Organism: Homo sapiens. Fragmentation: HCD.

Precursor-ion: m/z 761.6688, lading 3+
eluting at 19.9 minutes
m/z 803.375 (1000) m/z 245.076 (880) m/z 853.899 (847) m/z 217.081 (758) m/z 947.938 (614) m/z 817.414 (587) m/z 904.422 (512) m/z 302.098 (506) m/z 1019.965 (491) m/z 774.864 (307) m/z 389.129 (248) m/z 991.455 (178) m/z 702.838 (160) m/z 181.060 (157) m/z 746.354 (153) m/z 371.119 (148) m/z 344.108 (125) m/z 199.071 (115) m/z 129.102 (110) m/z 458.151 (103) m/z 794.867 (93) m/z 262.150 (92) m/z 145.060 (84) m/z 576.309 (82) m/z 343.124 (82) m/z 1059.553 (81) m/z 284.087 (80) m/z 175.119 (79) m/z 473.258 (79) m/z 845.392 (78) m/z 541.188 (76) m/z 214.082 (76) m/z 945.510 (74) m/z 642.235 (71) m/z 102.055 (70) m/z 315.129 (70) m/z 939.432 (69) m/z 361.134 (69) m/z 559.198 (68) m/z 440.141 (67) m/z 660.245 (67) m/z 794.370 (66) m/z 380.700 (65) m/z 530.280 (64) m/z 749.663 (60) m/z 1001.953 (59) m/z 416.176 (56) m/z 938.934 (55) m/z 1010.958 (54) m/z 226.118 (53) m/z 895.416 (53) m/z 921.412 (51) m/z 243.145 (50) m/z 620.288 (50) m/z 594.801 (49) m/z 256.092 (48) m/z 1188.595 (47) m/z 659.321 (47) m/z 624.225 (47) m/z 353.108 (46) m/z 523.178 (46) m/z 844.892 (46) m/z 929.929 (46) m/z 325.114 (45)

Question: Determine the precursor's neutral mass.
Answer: 2281.985 Da, from (m/z − 1.00728) × 3.

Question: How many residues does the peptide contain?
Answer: 24 residues long.

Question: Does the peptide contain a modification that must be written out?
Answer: No, nothing to report.

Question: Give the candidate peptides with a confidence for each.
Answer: DEGSSTTGGSSEENKGPSGSAVSR (prob. 99%)

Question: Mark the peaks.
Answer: 175.119: y1, 262.150: y2, 576.309: y6, 380.700: y8++, 817.414: y9, 945.510: y10, 473.258: y10++, 1059.553: y11, 530.280: y11++, 1188.595: y12, 594.801: y12++, 659.321: y13++, 702.838: y14++, 746.354: y15++, 774.864: y16++, 803.375: y17++, 853.899: y18++, 904.422: y19++, 947.938: y20++, 991.455: y21++, 1019.965: y22++, 245.076: b2, 302.098: b3, 389.129: b4, 794.370: y17-H2O++, 794.867: y17-NH3++, 844.892: y18-H2O++, 845.392: y18-NH3++, 895.416: y19-H2O++, 938.934: y20-H2O++, 939.432: y20-NH3++, 1010.958: y22-H2O++, 284.087: b3-H2O, 371.119: b4-H2O, 458.151: b5-H2O, 559.198: b6-H2O, 660.245: b7-H2O, 217.081: a2, 361.134: a4, 145.060: GS internal, 243.145: NK internal, 102.055: E immonium

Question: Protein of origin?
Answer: DNA ligase 3 (LIG3, P49916), residues 844 to 867.

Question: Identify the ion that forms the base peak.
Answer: At m/z 803.375 the ion is y17++, which denotes the last 17 residues (GGSSEENKGPSGSAVSR), charge 2+.